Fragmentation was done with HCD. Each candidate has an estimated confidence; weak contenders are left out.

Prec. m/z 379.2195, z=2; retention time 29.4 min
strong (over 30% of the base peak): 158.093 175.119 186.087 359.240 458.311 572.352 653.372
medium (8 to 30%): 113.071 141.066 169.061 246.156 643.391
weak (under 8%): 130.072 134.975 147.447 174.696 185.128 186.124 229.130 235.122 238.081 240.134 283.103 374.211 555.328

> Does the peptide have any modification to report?
No.

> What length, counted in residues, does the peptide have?
Its length is 7 residues.

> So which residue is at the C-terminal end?
Residue: arginine (R).

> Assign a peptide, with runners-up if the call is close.
NANVLAR (confidence 99%)

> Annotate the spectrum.
  572.35 y5
  158.09 a2
  359.24 y3
  458.31 y4
  175.12 y1
  186.09 b2
  246.16 y2
  643.39 y6
  169.06 b2-NH3
  229.13 y2-NH3
  555.33 y5-NH3
  283.10 b3-NH3
  185.13 LA internal